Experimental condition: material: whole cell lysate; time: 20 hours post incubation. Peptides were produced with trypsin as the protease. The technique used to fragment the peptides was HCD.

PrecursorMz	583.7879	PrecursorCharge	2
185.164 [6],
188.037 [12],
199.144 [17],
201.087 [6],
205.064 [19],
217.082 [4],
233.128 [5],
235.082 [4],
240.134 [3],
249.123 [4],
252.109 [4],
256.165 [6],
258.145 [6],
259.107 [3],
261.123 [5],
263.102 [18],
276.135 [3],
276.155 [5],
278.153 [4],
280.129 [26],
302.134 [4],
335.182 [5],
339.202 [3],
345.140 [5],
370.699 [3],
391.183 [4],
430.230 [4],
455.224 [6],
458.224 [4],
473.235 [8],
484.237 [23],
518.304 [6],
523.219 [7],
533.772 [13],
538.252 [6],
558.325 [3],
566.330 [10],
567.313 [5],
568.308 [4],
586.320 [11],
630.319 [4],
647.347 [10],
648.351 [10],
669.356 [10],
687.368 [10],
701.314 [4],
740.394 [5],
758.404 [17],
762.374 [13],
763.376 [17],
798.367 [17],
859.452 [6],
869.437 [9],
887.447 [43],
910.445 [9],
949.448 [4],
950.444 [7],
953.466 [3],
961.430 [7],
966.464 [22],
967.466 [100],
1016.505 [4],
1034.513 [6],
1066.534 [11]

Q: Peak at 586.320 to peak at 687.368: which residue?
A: Subtraction gives 101.048, which matches the residue mass of threonine (T) (101.048).

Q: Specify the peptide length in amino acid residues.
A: 11 amino acid residues.

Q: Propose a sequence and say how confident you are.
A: {"KTGADITAEFN": 0.99}

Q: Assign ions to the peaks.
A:
ion	m/z
y2	280.129
b5	473.235
b6	586.320
b7	687.368
b8	758.404
b9	887.447
b10	1034.513
y2-NH3	263.102
b5-H2O	455.224
b6-H2O	568.308
b7-H2O	669.356
b7-H2O^2	335.182
b8-H2O	740.394
b8-H2O^2	370.699
b9-H2O	869.437
b10-H2O	1016.505
a6	558.325
a9	859.452
int(TAE)	302.134
int(TGAD)	345.140

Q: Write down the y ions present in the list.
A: y2.

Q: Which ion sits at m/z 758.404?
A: The peak at m/z 758.404 is b8: the first 8 residues (KTGADITA), charge 1+.

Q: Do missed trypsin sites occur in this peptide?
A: 1 missed, following K1.

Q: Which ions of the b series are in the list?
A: b5, b6, b7, b8, b9 and b10.